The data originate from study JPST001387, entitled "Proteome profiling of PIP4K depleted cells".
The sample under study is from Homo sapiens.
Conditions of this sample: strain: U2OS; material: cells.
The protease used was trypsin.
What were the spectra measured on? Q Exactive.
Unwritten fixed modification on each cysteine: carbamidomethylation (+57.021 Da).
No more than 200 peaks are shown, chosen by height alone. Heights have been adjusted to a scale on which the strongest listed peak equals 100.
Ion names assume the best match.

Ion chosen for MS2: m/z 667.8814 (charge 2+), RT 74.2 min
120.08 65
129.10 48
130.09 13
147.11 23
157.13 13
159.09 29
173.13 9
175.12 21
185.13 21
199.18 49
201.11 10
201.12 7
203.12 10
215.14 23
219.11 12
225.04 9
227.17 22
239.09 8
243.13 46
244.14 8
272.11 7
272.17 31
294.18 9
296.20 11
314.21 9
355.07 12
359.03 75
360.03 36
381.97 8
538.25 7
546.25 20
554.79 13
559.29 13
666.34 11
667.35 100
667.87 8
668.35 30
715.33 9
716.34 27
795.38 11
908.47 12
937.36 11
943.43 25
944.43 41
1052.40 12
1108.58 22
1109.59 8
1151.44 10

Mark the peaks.
147.11 [y1+], 294.18 [y2+], 538.25 [y4+], 795.38 [y6+], 908.47 [y7+], 1108.58 [y9+], 554.79 [y9++], 227.17 [b2+], 314.21 [b3+], 129.10 [y1-H2O+], 130.09 [y1-NH3+], 296.20 [b3-H2O+], 199.18 [a2+], 667.87 [precursor++], 120.08 [immonium F], 1109.59 [y9+ 13C]

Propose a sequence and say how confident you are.
- LLSLLEKDEFK, probability 0.99

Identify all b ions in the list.
b2 and b3.

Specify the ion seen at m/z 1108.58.
The m/z 1108.58 peak is y9+, meaning the last 9 residues (SLLEKDEFK), charge 1+.

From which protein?
Sepiapterin reductase (SPR, P35270), residues 241 to 251.

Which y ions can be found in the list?
y1, y2, y4, y6, y7 and y9.